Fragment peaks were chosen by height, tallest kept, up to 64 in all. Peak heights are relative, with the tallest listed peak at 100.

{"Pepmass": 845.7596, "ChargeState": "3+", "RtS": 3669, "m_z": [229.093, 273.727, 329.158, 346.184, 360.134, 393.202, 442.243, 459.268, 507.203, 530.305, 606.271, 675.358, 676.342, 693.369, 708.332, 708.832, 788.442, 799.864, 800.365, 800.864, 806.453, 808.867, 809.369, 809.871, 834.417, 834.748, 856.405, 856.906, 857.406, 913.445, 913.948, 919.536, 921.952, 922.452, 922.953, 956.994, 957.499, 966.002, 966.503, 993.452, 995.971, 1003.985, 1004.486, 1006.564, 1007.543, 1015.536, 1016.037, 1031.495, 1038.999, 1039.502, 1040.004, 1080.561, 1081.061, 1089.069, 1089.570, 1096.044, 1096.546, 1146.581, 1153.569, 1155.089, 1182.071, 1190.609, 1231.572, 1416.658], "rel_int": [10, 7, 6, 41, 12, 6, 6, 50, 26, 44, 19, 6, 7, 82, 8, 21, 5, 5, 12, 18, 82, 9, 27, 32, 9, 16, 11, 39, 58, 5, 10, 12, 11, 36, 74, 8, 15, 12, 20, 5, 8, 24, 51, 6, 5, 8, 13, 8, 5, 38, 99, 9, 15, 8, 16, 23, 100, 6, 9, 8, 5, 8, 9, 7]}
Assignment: (carb)-NAMFVPHYNLNANSIIYALNGR
Assignment confidence: 0.90
PTMs: carbamylation on the N-terminus; Elemental formula: C113H171N33O32S; Theoretical neutral mass: 2534.2489 Da; Intensity explained: 36%; Order not fixed by the main ion series: N1-A2, P6-A12, N20-R22
Fragment ions:
y3: 346.184
y4: 459.268
y5: 530.305
y6: 693.369
y7: 806.453
y8: 919.536
y9: 1006.564
b2: 229.093
b3: 360.134
b4: 507.203
b5: 606.271
b12^2: 708.332
b14^2: 808.867
b16^2: 921.952
b18^2: 1038.999
y3-NH3: 329.158
y4-NH3: 442.243
y6-NH3: 676.342
y17-NH3^2: 956.994
b14-H2O^2: 799.864
b15-H2O^2: 856.405
b16-NH3^2: 913.445
b16-NH3^2 13C: 913.948
y17-NH3^2 13C: 957.499

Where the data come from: The proteins had been digested by trypsin. MS instrument: LTQ Orbitrap | fragmentation: CID.